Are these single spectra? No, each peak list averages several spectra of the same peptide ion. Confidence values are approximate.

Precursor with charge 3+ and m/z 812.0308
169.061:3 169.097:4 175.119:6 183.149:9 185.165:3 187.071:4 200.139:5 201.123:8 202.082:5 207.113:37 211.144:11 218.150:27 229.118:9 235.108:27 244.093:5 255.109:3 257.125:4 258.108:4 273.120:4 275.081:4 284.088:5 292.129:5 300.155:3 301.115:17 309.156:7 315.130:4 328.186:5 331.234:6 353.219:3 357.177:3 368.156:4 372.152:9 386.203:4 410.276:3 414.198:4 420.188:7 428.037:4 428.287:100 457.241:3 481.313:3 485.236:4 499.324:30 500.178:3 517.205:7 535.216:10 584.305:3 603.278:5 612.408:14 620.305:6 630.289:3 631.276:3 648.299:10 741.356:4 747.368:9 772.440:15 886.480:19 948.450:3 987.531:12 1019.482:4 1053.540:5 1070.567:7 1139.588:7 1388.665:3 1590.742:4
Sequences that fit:
  YAGQDIVSNASC[+57.0215]T[+79.9663]TNC[+57.0215]LAPLAK, possible
  YAGQDIVSNAS[+79.9663]C[+57.0215]TTNC[+57.0215]LAPLAK, possible
Same sequence; the site is what is uncertain.
Labelled peaks (first sequence): 428.287: y4, 207.113: a2, 499.324: y5, 218.150: y2, 235.108: b2, 886.480: y8, 301.115: GQD internal, 772.440: y7, 612.408: y6, 987.531: y9, 211.144: PL internal, 535.216: b5, 648.299: b6, 747.368: b7, 183.149: PL-CO internal, 372.152: AGQD internal, 229.118: DI internal, 201.123: y2-NH3, 420.188: b4, 1070.567: y10-H3PO4, 517.205: b5-H2O, 620.305: a6, 331.234: y3, 292.129: b3, 244.093: QD internal, 202.082: SN internal, 200.139: y2-H2O, 328.186: DIV internal, 414.198: GQDI internal, 257.125: AGQ internal, 275.081: NC[+57.0215] internal, 273.120: SNA internal, 169.097: AP internal, 1019.482: b10, 1388.665: y13-H3PO4, 948.450: b9, 255.109: SNA-H2O internal, 353.219: APLA internal, 410.276: y4-H2O, 630.289: b6-H2O, 357.177: QDI internal, 631.276: b6-NH3

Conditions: Taxon: Escherichia coli. The peptide ions were fragmented by HCD.